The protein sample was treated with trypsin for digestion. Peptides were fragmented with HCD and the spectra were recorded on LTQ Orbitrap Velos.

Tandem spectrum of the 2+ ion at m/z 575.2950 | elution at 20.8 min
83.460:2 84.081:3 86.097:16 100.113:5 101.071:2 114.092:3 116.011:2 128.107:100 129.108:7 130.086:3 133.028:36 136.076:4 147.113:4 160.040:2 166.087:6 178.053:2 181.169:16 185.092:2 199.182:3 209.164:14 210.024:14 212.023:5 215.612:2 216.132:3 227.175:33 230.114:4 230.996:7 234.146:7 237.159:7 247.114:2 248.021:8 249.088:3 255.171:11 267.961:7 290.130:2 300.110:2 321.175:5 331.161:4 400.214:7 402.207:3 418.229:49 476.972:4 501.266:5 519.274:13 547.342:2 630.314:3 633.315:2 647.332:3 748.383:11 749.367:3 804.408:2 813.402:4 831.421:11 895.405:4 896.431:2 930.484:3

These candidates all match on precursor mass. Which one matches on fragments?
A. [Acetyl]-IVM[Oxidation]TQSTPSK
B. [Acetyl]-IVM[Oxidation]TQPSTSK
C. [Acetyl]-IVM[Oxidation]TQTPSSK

Result: C, [Acetyl]-IVM[Oxidation]TQTPSSK. The number of matched b and y ions is 8 for A, 8 for B and 10 for C.

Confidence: 99%
Ion assignments: 84.08 (imm. K-NH3), 86.10 (imm. L/I), 101.07 (imm. Q), 128.11 (a1), 130.09 (y1-NH3), 147.11 (y1), 185.09 (internal-PS), 216.13 (y2-H2O), 227.18 (a2), 230.11 (internal-TQ), 234.15 (y2), 237.16 (b2-H2O), 249.09 (internal-M[Oxidation]T), 255.17 (b2), 321.18 (y3), 331.16 (internal-TQT), 400.21 (y4-H2O), 402.21 (b3), 418.23 (y4), 501.27 (y5-H2O), 519.27 (y5), 630.31 (y6-NH3), 647.33 (y6), 748.38 (y7), 831.42 (y8-CH4SO), 895.41 (y8), 930.48 (y9-CH4SO)